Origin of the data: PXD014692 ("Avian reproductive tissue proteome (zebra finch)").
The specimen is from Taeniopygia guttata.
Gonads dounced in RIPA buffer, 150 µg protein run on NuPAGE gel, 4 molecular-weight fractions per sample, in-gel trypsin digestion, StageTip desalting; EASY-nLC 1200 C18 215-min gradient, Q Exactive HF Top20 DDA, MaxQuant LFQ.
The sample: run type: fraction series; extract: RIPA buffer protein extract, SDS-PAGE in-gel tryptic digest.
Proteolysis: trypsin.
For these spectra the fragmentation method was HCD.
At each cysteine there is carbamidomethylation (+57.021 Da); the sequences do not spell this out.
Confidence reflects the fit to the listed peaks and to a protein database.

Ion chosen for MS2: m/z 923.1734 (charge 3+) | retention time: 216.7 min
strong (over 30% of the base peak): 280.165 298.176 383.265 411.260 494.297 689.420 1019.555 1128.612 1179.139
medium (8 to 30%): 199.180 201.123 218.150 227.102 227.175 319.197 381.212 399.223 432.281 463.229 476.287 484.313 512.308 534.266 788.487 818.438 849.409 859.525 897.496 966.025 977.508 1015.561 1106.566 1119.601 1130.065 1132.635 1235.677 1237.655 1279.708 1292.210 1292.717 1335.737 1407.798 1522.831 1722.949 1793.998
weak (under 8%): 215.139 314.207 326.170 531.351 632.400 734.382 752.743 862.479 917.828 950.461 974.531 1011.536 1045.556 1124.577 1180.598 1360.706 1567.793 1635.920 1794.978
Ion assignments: 218.15: y2 +AK | 319.20: y3 +T | 432.28: y4 +L | 531.35: y5 +V | 632.40: y6 +T | 689.42: y7 +G | 788.49: y8 +V | 859.53: y9 +A | 1019.56: y10 +C | 1132.64: y11 +L | 1279.71: y12 +F | 1407.80: y13 +K | 1522.83: y14 +D | 1635.92: y15 +L | 1722.95: y16 +S | 1794.00: y17 +A | 897.50: y17^2 | 966.03: y18^2 +H | 1015.56: y19^2 +V | 1128.61: y21^2 +PE | 1179.14: y22^2 +T | 1235.68: y23^2 +L | 1292.21: y24^2 +L | 1335.74: y25^2 +S | 298.18: b3 +PSL | 411.26: b4 +L | 512.31: b5 +T | 974.53: b9 | 1045.56: b10 +A | 1360.71: b13 +SLD | 818.44: b15^2 +KF | 201.12: y2-NH3 | 1119.60: y21-H2O^2 | 280.17: b3-H2O | 494.30: b5-H2O | 383.27: a4 | 484.31: a5 | 199.18: internal LL-CO | 215.14: internal LT | 227.10: internal PE | 227.18: internal LL | 314.21: internal SLL | 326.17: internal PEV | 463.23: internal PEVH | 534.27: internal PEVHA | 1292.72: y24^2 13C
Peptide call: PSLLTPEVHASLDKFLCAVGTVLTAK (0.99)
Chemical formula: C125H207N31O37S
Precursor error: -0.2 ppm
Share of listed intensity explained: 86%
Cleavages seen: 23 of 25
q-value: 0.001
Protein match: Hemoglobin alpha, subunit A (HBAA, B5G3P7)
Protein's organism: Taeniopygia guttata
Termini: one end was not made by the enzyme
Order not fixed by the main ion series: P6-E7, A25-K26